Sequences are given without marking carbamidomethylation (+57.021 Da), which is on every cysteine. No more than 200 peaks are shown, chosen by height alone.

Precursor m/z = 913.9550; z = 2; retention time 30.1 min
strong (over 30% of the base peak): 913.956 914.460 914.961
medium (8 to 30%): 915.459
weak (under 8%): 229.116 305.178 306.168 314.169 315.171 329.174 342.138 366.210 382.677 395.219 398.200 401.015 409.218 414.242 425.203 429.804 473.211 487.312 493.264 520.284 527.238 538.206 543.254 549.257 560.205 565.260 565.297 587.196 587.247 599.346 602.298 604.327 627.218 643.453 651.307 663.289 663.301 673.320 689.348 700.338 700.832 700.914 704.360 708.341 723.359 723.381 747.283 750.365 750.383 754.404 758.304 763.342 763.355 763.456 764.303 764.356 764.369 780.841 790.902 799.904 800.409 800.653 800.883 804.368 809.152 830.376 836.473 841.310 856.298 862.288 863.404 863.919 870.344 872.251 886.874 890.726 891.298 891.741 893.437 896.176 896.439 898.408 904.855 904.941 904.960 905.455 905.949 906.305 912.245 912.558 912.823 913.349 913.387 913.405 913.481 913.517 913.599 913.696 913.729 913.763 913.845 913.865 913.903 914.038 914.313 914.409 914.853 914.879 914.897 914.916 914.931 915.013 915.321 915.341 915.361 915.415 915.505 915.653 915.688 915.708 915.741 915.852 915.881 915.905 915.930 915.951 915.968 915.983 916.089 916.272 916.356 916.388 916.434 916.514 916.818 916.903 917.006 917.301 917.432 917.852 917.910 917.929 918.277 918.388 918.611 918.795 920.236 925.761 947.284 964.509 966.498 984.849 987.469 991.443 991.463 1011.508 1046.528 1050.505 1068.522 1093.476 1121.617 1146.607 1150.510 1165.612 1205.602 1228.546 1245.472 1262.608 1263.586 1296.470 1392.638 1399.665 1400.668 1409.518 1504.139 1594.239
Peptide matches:
  GTAVVHGTIQTVNEDTGK, 45%
Precursor neutral mass: 1825.895 Da
Assigned peaks:
m/z 305.178: y3
m/z 663.289: y6
m/z 863.404: y8
m/z 991.463: y9
m/z 1205.602: y11
m/z 1262.608: y12
m/z 1399.665: y13
m/z 700.338: y13^2
m/z 329.174: b4
m/z 565.297: b6
m/z 723.381: b8
m/z 964.509: b10
m/z 704.360: b14^2
m/z 790.902: y15-17^2
m/z 1146.607: b12-18
m/z 904.960: precursor-18^2
m/z 913.956: precursor^2
m/z 905.455: precursor-18^2 13C
m/z 905.949: precursor-18^2 13C2
m/z 1400.668: y13 13C

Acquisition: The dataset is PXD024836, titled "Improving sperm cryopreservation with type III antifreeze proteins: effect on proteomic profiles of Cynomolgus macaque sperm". Sample conditions: organism: Macaca fascicularis; material: sperm. Protein cleavage by trypsin. Spectrometer: timsTOF Pro.